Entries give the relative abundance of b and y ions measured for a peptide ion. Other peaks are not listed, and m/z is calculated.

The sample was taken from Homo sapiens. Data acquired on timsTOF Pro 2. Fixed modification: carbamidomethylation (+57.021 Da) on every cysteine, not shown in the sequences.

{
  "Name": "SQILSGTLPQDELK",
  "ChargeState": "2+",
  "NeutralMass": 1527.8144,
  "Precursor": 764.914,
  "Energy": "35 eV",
  "productMz": [216.098,329.182,442.266,504.266,529.298,632.325,687.367,729.378,800.451,842.462,897.504,943.509,1000.531,1087.563,1200.647,1313.731],
  "rel": [74,55,44,57,61,19,40,69,100,57,56,16,57,66,59,57],
  "ion": ["b2","b3","b4","y4","b5","y5","b7","y6","b8","y7","b9","y8","y9","y10","y11","y12"]
}

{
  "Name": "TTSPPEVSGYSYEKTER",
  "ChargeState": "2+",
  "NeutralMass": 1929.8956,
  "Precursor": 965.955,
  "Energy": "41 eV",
  "productMz": [405.209,533.304,613.283,662.347,712.351,799.383,825.410,856.405,912.442,1019.468,1075.505,1132.527,1219.559,1318.627,1398.606,1544.723],
  "rel": [60,62,56,71,100,66,39,56,86,27,28,49,72,48,59,27],
  "ion": ["y3","y4","b6","y5","b7","b8","y6","b9","y7","b10","y8","y9","y10","y11","b13","y13"]
}

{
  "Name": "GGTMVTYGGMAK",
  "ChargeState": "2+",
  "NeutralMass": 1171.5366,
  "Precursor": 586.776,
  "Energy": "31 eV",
  "productMz": [216.098,347.138,406.212,446.207,463.233,547.254,626.297,710.318,727.344,826.413,957.453,1026.438,1058.501,1115.522],
  "rel": [8,16,5,25,20,17,30,14,100,73,28,15,10,12],
  "ion": ["b3","b4","y4","b5","y5","b6","y6","b7","y7","y8","y9","b11","y10","y11"]
}

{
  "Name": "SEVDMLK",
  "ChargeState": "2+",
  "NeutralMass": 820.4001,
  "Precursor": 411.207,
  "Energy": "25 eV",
  "productMz": [217.082,260.197,316.150,391.237,431.177,506.264,562.218,605.333,734.375],
  "rel": [9,11,3,15,6,46,5,100,37],
  "ion": ["b2","y2","b3","y3","b4","y4","b5","y5","y6"]
}

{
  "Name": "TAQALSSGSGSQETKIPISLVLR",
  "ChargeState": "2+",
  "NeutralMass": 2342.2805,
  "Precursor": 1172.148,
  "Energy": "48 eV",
  "productMz": [288.203,372.188,500.355,587.388,797.524,803.389,910.608,947.443,1139.751],
  "rel": [94,73,79,15,64,100,71,53,48],
  "ion": ["y2","b4","y4","y5","y7","b9","y8","b11","y10"]
}

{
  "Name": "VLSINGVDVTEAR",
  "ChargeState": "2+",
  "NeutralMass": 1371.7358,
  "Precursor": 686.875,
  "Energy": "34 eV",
  "productMz": [213.160,246.156,300.192,375.199,476.246,527.319,575.315,584.340,683.409,690.342,789.410,798.436,846.432,897.504,960.474,1073.559,1160.591],
  "rel": [16,22,61,30,30,24,31,12,16,55,48,28,100,12,73,54,51],
  "ion": ["b2","y2","b3","y3","y4","b5","y5","b6","b7","y6","y7","b8","y8","b9","y9","y10","y11"]
}

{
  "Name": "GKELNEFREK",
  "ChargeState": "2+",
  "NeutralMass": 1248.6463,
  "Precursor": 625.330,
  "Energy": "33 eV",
  "productMz": [315.166,428.250,432.257,542.293,579.325,671.336,708.367,818.404,822.410,935.495,974.505,1064.537,1103.548],
  "rel": [21,70,35,28,59,30,44,19,77,62,18,100,14],
  "ion": ["b3","b4","y3","b5","y4","b6","y5","b7","y6","y7","b8","y8","b9"]
}

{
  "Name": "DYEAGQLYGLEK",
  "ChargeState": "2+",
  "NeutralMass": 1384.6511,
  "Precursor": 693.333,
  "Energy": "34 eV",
  "productMz": [276.155,279.098,408.140,446.261,479.177,536.199,609.324,664.257,722.408,777.341,850.467,907.488,978.525,1107.568,1270.631],
  "rel": [21,47,68,38,51,16,53,51,60,34,31,100,61,32,7],
  "ion": ["y2","b2","b3","y4","b4","b5","y5","b6","y6","b7","y7","y8","y9","y10","y11"]
}

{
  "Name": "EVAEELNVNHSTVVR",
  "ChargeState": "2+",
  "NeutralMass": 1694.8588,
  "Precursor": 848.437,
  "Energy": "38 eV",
  "productMz": [474.303,561.336,671.325,698.394,812.437,884.436,911.506,998.479,1025.549,1135.538,1138.633,1267.675,1396.718,1467.755],
  "rel": [26,11,73,55,94,48,45,100,40,54,28,48,53,11],
  "ion": ["y4","y5","b6","y6","y7","b8","y8","b9","y9","b10","y10","y11","y12","y13"]
}

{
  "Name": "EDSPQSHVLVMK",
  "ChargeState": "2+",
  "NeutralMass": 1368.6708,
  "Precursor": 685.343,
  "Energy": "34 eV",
  "productMz": [245.077,278.153,332.109,377.222,490.306,557.220,589.374,726.433,781.311,813.465,880.380,941.524,993.464,1038.576,1092.532,1125.609,1223.573],
  "rel": [68,77,51,100,74,86,56,48,38,72,69,58,67,92,83,22,45],
  "ion": ["b2","y2","b3","y3","y4","b5","y5","y6","b7","y7","b8","y8","b9","y9","b10","y10","b11"]
}

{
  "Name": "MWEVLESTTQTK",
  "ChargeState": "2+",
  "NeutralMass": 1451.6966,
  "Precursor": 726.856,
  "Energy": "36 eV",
  "productMz": [248.160,318.127,376.219,447.170,477.267,546.238,578.314,659.322,665.346,788.365,794.389,875.397,907.473,976.444,1006.542,1077.492,1135.584,1205.551,1306.598,1321.663],
  "rel": [17,40,29,78,19,37,6,14,16,42,70,3,100,18,44,14,41,3,12,6],
  "ion": ["y2","b2","y3","b3","y4","b4","y5","b5","y6","b6","y7","b7","y8","b8","y9","b9","y10","b10","b11","y11"]
}

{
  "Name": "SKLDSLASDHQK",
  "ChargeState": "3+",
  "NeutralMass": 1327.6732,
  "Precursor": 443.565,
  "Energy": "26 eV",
  "productMz": [264.132,275.171,307.648,412.230,443.225,444.245,500.738,527.257,531.277,557.280,614.289,621.328,644.361,685.326,715.398,798.410,885.442,1000.469],
  "rel": [11,23,46,24,38,30,32,18,63,33,100,24,35,99,20,16,12,4],
  "ion": ["y4²⁺","y2","y5²⁺","y3","y8²⁺","b4","y9²⁺","y4","b5","y10²⁺","y5","y11²⁺","b6","y6","b7","y7","y8","y9"]
}

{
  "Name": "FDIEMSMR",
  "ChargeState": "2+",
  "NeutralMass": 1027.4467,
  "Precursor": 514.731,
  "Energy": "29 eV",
  "productMz": [263.103,306.159,376.187,393.191,505.229,524.232,636.270,653.275,766.359,881.386],
  "rel": [35,12,27,41,16,40,5,96,100,69],
  "ion": ["b2","y2","b3","y3","b4","y4","b5","y5","y6","y7"]
}